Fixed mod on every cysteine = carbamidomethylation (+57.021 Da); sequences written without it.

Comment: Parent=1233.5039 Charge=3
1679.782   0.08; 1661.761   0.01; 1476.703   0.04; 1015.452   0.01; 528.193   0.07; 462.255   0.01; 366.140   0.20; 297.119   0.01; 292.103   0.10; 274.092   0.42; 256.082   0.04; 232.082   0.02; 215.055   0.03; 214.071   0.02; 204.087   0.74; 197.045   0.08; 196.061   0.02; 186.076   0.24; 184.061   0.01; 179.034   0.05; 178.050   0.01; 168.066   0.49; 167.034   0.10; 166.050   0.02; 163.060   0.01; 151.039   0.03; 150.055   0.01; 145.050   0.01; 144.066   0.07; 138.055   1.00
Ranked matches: no reliable match

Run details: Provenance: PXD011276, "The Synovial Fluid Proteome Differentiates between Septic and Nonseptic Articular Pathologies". Sample from Equus caballus. Recorded for this sample: material: synovial fluid; health: healthy; collection: post mortem, abattoir; extract: ProteoMiner low-abundance protein enrichment, on-bead tryptic digest. Protein cleavage by trypsin. The peptides were measured on Q Exactive.